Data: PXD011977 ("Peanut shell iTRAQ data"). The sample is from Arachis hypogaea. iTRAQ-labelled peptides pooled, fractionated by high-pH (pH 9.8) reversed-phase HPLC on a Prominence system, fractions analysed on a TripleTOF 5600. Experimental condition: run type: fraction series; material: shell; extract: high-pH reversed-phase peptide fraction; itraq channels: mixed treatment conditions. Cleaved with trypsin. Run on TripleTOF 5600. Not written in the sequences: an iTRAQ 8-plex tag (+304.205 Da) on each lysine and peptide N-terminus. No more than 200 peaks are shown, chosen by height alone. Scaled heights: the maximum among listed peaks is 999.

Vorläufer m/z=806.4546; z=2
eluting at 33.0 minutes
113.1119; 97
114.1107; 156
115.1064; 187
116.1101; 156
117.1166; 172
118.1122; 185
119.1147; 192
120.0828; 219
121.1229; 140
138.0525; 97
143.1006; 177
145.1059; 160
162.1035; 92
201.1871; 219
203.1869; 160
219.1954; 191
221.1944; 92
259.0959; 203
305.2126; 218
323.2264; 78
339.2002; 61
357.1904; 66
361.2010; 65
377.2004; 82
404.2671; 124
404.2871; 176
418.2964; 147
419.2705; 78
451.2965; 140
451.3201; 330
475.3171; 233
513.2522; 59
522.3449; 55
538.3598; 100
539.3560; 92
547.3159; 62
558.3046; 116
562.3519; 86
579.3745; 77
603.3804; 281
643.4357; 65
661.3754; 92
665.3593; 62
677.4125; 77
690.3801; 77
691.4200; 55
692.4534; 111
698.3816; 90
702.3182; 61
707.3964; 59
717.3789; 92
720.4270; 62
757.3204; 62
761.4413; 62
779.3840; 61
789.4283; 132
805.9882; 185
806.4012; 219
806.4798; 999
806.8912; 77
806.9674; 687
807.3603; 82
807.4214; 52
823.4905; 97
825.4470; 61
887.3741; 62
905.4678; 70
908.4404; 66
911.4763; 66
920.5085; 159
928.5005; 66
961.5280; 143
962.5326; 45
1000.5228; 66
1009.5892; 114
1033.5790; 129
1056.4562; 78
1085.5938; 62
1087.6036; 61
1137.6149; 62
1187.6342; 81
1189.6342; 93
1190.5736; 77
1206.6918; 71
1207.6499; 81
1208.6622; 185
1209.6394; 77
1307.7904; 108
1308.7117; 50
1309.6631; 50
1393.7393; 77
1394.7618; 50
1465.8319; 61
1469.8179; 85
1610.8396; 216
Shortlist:
#1 VAQWMLQK: 0.99
Calculated monoisotopic mass: 1610.9428 Da | Precursor error: -29.8 ppm | Bonds covered: 7 of 7 | Neutral mass: 1610.895 Da | Residues the ladder does not order: none
Fragment annotation:
  113.1119 reporter
  114.1107 reporter
  115.1064 reporter
  116.1101 reporter
  117.1166 reporter
  118.1122 reporter
  119.1147 reporter
  121.1229 reporter
  305.2126 tag ion
  404.2871 b1
  451.3201 y1
  475.3171 b2
  562.3519 y2-NH3
  579.3745 y2
  603.3804 b3
  692.4534 y3
  806.4798 p++
  823.4905 y4
  920.5085 b5
  1009.5892 y5
  1033.5790 b6
  1137.6149 y6
  1208.6622 y7